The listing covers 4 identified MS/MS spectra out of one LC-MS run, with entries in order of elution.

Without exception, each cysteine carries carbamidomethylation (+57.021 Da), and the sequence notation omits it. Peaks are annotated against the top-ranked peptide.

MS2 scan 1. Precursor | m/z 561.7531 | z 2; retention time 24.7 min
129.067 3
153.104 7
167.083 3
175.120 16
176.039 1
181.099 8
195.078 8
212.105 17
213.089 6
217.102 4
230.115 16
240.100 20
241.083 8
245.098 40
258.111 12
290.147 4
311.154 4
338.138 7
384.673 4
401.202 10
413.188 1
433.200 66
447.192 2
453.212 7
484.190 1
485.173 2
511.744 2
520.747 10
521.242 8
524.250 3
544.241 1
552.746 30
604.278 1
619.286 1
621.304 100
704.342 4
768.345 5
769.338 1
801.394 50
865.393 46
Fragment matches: 175.12 (y1 +R), 290.15 (y2 +D), 453.21 (y3 +Y), 524.25 (y4 +A), 621.30 (y5 +P), 311.15 (y5^2), 768.35 (y6 +M(+15.99)), 384.67 (y6^2), 865.39 (y7 +P), 433.20 (y7^2), 258.11 (b2 +QE), 604.28 (y5-NH3), 704.34 (y6-CH4SO), 801.39 (y7-CH4SO), 401.20 (y7-CH4SO^2), 240.10 (b2-H2O), 241.08 (b2-NH3), 338.14 (b3-NH3), 484.19 (b4-H2O), 485.17 (b4-NH3), 230.12 (a2), 552.75 (precursor-H2O^2), 217.10 (internal PM(+15.99)-CO), 245.10 (internal PM(+15.99)), 413.19 (internal PM(+15.99)PA), 447.19 (internal PAYD)
Putative peptide: QEPM(+15.99)PAYDR
Probability correct: 0.99
Precursor error: +9.3 ppm; Backbone bonds with an ion: 7 of 8; From protein: Receptor-type tyrosine-protein phosphatase U (PTPRU, Q92729); Location: 919-927; Protein's organism: Homo sapiens

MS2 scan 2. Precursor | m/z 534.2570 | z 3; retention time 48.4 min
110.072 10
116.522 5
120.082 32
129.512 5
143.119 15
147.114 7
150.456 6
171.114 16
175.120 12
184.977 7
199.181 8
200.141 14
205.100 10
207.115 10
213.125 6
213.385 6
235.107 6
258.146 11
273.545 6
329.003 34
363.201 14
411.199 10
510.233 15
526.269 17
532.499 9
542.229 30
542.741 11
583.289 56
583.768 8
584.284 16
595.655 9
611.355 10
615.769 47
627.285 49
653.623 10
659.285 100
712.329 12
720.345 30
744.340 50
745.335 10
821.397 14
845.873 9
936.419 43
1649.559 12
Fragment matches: 175.12 (y1 +R), 363.20 (y3 +ST), 526.27 (y4 +Y), 583.29 (y5 +G), 720.35 (y6 +H), 821.40 (y7 +T), 411.20 (y7^2), 936.42 (y8 +D), 542.23 (y9^2 +M(+15.99)), 615.77 (y10^2 +F), 659.29 (y11^2 +S), 744.34 (y13^2 +GL), 171.11 (b2 +LG), 510.23 (y9-CH4SO^2), 583.77 (y10-CH4SO^2), 627.29 (y11-CH4SO^2), 143.12 (a2), 258.15 (internal GLS), 110.07 (immonium H), 120.08 (immonium F)
Putative peptide: LGLSFM(+15.99)DTHGYSTR
Probability correct: 0.99
Precursor error: +8.8 ppm; Backbone bonds with an ion: 12 of 13; From protein: Receptor-type tyrosine-protein phosphatase U (PTPRU, Q92729); Location: 822-835; Protein's organism: Homo sapiens

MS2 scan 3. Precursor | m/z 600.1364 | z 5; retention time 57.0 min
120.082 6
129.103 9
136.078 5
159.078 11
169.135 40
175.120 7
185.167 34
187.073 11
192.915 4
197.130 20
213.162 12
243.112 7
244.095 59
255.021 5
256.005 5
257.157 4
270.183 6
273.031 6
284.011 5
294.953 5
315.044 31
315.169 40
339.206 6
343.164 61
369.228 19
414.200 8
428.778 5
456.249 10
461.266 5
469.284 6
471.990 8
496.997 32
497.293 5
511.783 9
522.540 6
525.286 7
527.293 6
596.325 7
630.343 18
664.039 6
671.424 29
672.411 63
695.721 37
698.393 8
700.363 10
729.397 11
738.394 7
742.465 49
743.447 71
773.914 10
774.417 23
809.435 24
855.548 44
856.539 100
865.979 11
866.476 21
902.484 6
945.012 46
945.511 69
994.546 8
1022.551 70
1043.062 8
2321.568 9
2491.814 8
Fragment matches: 175.12 (y1 +R), 369.23 (y3 +PP), 497.29 (y4 +Q), 1022.55 (y8), 511.78 (y8^2), 738.39 (y12^2), 773.91 (y13^2 +A), 809.44 (y14^2 +A), 865.98 (y15^2 +L), 945.01 (y17^2 +SA), 630.34 (y17^3), 994.55 (y18^2 +V), 1043.06 (y19^2 +P), 695.72 (y19^3), 729.40 (y20^3 +T), 213.16 (b2 +VL), 270.18 (b3 +G), 698.39 (b8), 339.21 (b4-H2O), 185.17 (a2), 243.11 (internal GGQ), 866.48 (y15^2 iso1), 945.51 (y17^2 iso1)
Putative peptide: VLGSVGGQLTPVSALAASTHKPWLEQPPR
Probability correct: 0.99
Precursor error: +7.1 ppm; Backbone bonds with an ion: 15 of 28; From protein: Tectonin beta-propeller repeat-containing protein 2 (TECPR2, O15040); Location: 717-745; Protein's organism: Homo sapiens

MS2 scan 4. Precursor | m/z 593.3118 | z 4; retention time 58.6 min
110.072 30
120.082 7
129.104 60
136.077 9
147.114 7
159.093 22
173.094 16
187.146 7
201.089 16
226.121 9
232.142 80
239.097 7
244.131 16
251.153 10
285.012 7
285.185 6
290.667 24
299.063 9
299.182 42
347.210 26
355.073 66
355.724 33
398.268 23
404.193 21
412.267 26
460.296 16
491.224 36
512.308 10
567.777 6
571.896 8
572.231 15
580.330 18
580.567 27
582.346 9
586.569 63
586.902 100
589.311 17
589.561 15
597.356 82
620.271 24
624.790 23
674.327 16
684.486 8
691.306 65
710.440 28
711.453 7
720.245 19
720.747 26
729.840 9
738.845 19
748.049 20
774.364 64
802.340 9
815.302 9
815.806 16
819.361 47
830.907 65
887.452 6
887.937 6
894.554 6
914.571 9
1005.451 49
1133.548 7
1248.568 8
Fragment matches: 232.14 (y2 +GR), 404.19 (y4 +GD), 491.22 (y5 +S), 620.27 (y6 +E), 691.31 (y7 +A), 819.36 (y8 +Q), 1005.45 (y9 +W), 1133.55 (y10 +K), 1248.57 (y11 +D), 624.79 (y11^2), 674.33 (y12^2 +V), 738.85 (y13^2 +E), 774.36 (y14^2 +A), 830.91 (y15^2 +L), 887.45 (y16^2 +L), 748.05 (y20^3), 347.21 (b3 +KAF), 460.30 (b4 +L), 597.36 (b5 +H), 299.18 (b5^2), 710.44 (b6 +L), 355.72 (b6^2), 412.27 (b7^2 +L), 512.31 (b9^2 +AE), 802.34 (y8-NH3), 729.84 (y13-H2O^2), 580.33 (b5-NH3), 290.67 (b5-NH3^2), 173.09 (internal AE-CO), 201.09 (internal AE), 244.13 (internal DK), 251.15 (internal LH), 110.07 (immonium H), 120.08 (immonium F), 159.09 (immonium W)
Putative peptide: KAFLHLLAEVDKWQAESGDGR
Probability correct: 0.90
Precursor error: +2.2 ppm; Backbone bonds with an ion: 17 of 20; From protein: Receptor-type tyrosine-protein phosphatase U (PTPRU, Q92729); Location: 1355-1375; Protein's organism: Homo sapiens

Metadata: The sample was sourced from Homo sapiens. The digest was prepared with trypsin. Ions fragmented via HCD.